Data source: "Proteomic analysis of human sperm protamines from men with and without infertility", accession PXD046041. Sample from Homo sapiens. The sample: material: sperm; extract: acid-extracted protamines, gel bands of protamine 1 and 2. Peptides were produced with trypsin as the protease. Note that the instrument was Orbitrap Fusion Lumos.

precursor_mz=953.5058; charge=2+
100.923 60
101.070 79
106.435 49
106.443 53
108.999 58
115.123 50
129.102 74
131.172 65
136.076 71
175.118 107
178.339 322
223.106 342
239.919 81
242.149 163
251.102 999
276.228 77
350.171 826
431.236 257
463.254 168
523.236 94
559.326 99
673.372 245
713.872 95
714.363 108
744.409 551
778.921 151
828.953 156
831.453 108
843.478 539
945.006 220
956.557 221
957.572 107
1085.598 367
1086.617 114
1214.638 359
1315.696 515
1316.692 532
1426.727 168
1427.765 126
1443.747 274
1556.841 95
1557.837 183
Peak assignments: 175.12 y1; 431.24 y3; 559.33 y4; 673.37 y5; 744.41 y6; 843.48 y7; 956.56 y8; 1085.60 y9; 1214.64 y10; 1315.70 y11; 1443.75 y12; 1556.84 y13; 778.92 y13++; 251.10 b2; 350.17 b3; 463.25 b4; 1426.73 y12-NH3; 713.87 y12-NH3++; 223.11 a2; 242.15 int(LQ); 101.07 Q immonium; 136.08 Y immonium; 1316.69 y11 13C
Matches:
- SYVLQTEELVANKQQR: 99%
Monoisotopic mass: 1904.9956 Da
Matched intensity: 77%
Bond coverage: 13 of 15
Neutral mass: 1904.997 Da